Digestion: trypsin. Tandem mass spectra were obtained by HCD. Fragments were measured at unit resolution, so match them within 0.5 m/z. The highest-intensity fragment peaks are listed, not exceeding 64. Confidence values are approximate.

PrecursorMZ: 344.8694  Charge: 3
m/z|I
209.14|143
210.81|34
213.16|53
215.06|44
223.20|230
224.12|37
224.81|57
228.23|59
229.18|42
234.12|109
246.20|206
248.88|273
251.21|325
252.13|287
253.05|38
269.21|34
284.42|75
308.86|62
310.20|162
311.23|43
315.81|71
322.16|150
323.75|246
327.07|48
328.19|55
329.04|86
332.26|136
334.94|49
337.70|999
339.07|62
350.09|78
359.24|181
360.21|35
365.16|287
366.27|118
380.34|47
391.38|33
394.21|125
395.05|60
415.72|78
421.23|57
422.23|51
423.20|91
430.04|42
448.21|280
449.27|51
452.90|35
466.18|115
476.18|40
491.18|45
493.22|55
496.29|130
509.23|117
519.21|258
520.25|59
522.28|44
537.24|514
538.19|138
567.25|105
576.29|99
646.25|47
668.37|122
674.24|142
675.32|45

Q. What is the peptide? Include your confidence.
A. HGGLTAHIVK [almost certain, 99%]

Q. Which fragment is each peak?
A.
234.12	b(5)^2+ or b(3)-18
246.20	y(2)
248.88	y(4)^2+
337.70	b(7)^2+
359.24	y(3)
360.21	y(3) 13C
365.16	b(4)
394.21	b(8)^2+
448.21	y(9)^2+ or b(5)-18
466.18	b(5)
496.29	y(4)
519.21	b(6)-18
520.25	b(6)-18 13C
537.24	b(6)
538.19	b(6) 13C
567.25	y(5)
668.37	y(6)
674.24	b(7)
675.32	b(7) 13C

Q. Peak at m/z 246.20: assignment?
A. m/z 246.20 is assigned as y(2), that is, the last 2 residues (VK), charge 1+.

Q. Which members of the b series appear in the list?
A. b4, b5, b6, b7 and b8.